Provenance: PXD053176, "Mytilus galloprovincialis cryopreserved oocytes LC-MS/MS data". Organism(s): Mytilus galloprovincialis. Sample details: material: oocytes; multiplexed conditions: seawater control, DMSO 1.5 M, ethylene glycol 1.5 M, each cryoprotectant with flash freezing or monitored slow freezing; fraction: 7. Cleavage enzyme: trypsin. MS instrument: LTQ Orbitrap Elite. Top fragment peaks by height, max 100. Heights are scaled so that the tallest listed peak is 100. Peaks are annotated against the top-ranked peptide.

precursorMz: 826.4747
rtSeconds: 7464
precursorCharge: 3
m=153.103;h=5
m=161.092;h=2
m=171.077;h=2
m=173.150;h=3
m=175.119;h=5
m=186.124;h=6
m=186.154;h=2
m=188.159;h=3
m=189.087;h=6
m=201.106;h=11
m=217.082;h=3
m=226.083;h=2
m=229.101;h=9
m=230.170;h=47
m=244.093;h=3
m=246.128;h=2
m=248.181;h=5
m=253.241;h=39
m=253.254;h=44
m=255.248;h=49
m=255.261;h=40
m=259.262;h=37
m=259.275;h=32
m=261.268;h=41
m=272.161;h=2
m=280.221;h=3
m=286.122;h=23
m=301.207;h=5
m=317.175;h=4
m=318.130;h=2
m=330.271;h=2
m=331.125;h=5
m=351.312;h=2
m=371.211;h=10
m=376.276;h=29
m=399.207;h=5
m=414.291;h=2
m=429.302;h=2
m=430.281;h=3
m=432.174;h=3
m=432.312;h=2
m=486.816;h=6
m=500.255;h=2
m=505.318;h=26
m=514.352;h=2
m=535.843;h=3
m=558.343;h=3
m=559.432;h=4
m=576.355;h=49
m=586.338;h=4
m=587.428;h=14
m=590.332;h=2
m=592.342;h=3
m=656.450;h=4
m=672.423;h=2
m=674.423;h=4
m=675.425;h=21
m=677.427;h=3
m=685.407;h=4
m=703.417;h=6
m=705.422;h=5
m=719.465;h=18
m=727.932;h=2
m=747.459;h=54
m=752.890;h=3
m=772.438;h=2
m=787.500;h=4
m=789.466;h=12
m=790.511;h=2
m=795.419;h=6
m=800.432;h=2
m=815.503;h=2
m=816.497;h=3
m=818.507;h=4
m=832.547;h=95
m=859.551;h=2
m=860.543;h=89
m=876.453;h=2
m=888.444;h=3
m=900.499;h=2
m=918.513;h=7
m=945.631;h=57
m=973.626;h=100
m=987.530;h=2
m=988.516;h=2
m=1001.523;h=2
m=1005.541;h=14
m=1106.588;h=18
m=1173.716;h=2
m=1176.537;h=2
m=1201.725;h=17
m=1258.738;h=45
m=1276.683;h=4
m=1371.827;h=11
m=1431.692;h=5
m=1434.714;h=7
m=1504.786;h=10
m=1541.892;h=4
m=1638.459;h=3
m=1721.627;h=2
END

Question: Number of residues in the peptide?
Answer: Residue count: 16.

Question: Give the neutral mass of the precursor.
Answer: 2476.402 Da, i.e. (m/z − 1.00728) × 3.

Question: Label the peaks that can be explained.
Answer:
  376.276 y1 +K[+229.1629]
  505.318 y2 +E
  576.355 y3 +A
  675.425 y4 +V
  789.466 y5 +N
  918.513 y6 +E
  1005.541 y7 +S
  1106.588 y8 +T
  1276.683 y10 +GI
  1504.786 y12 +PM
  752.890 y12^2+
  587.428 b1 +[+229.1629]-K[+229.1629]
  747.459 b2 +C[+57.0215]
  860.543 b3 +L
  973.626 b4 +I
  535.843 b5^2+ +P
  1201.725 b6 +M
  1258.738 b7 +G
  1371.827 b8 +I
  558.343 y3-H2O
  772.438 y5-NH3
  900.499 y6-H2O
  987.530 y7-H2O
  988.516 y7-NH3
  800.432 y13-H2O^2+
  727.932 b9-H2O^2+
  1541.892 b10-H2O
  559.432 a1
  719.465 a2
  832.547 a3
  945.631 a4
  161.092 internal-TS-CO
  171.077 internal-TS-H2O
  189.087 internal-TS
  201.106 internal-PM-CO
  217.082 internal-SE
  226.083 internal-EN-H2O
  229.101 internal-PM
  244.093 internal-EN
  272.161 internal-GIT
  286.122 internal-PMG
  318.130 internal-TSE
  331.125 internal-SEN
  399.207 internal-IPMG
  432.174 internal-TSEN
  500.255 internal-PMGIT
  230.170 whole tag

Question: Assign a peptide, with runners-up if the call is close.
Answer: [+229.1629]-K[+229.1629]C[+57.0215]LIPMGITSENVAEK[+229.1629] 0.99

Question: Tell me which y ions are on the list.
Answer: y1, y2, y3, y4, y5, y6, y7, y8, y10 and y12.

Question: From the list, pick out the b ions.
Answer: b1, b2, b3, b4, b5, b6, b7 and b8.

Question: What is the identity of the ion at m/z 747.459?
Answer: Peak at m/z 747.459, assigned b2: the first 2 residues (KC), charge 1+.